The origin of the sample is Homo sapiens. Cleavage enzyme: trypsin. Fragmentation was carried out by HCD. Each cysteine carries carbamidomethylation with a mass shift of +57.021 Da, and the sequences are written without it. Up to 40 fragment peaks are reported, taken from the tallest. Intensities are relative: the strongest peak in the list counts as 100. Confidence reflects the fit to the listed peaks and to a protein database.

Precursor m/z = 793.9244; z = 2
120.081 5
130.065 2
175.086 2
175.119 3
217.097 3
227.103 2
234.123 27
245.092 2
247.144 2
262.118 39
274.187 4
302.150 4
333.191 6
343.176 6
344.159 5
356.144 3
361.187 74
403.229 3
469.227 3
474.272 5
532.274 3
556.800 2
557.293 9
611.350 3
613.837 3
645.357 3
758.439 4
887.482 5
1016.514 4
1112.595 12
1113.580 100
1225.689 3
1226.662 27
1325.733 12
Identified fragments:
175.119 y1 +R
274.187 y2 +V
403.229 y3 +E
532.274 y4 +Q[Deamidated]
645.357 y5 +I
758.439 y6 +I
887.482 y7 +E
1113.580 y9 +PE
557.293 y9^2
1226.662 y10 +L
613.837 y10^2
1325.733 y11 +V
262.118 b2 +NF
361.187 b3 +V
474.272 b4 +L
245.092 b2-17
343.176 b3-18
344.159 b3-17
234.123 a2
333.191 a3
227.103 int(PE)
247.144 int(FV)
356.144 int(PEE)
469.227 int(LPEE)
120.081 F immonium
Likeliest peptide: NFVLPEEIIQ[Deamidated]EVR
Conf.: 99%
Alternatives: none
Mods: deamidation on Q10
Formula: C72H115N17O23
Calculated monoisotopic mass: 1585.8352 Da
Precursor error: -0.6 ppm
Cleavages seen: 10 of 12
From protein: MRG/MORF4L-binding protein (MRGBP, Q9NV56)
Location: 104-116
Taxon: Homo sapiens
Residues the ladder does not order: N1-F2, P5-E6